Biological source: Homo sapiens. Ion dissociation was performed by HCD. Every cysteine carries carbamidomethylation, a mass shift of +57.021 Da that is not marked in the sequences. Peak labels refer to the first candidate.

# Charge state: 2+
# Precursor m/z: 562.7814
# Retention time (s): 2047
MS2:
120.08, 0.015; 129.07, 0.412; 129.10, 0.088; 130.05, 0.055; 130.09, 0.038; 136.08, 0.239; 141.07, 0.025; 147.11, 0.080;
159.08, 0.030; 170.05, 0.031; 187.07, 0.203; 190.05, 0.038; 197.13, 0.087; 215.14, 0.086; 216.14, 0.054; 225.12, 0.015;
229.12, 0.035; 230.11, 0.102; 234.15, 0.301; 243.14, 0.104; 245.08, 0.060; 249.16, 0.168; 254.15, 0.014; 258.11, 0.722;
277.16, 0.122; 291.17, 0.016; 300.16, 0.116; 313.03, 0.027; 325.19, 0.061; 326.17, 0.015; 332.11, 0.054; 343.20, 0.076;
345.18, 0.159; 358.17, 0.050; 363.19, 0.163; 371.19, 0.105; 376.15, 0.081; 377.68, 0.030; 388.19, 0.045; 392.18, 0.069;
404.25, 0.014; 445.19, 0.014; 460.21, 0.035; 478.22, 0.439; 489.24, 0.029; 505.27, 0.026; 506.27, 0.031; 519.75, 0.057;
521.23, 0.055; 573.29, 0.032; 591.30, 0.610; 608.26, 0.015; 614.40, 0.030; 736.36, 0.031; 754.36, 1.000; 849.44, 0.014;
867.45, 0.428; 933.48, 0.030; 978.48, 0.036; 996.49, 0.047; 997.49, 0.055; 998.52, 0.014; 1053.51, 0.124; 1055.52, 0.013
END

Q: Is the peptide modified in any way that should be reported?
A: None to report.

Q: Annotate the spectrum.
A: y1 +K at 147.11, y2 +S at 234.15, y3 +E at 363.19, y4 +D at 478.22, y5 +L at 591.30, y6 +Y at 754.36, y6^2+ at 377.68, y7 +L at 867.45, y8 +E at 996.49, y9 +G at 1053.51, b2 +AG at 129.07, b3 +E at 258.11, b4 +L at 371.19, y1-H2O at 129.10, y1-NH3 at 130.09, y2-H2O at 216.14, y3-H2O at 345.18, y4-H2O at 460.21, y5-H2O at 573.29, y6-H2O at 736.36, y7-H2O at 849.44, y8-H2O at 978.48, a3 at 230.11, a4 at 343.20, GE-CO internal at 159.08, GE internal at 187.07, EL-CO internal at 215.14, EL-H2O internal at 225.12, LD internal at 229.12, EL internal at 243.14, DE internal at 245.08, LY-CO internal at 249.16, LY internal at 277.16, GEL internal at 300.16, DES internal at 332.11, YLD internal at 392.18, LDES internal at 445.19, LYLD internal at 505.27, YLDE internal at 521.23, imm Y at 136.08, y8 isotope at 997.49

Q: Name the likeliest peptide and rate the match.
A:
  AGELYLDESK [very high, 99%]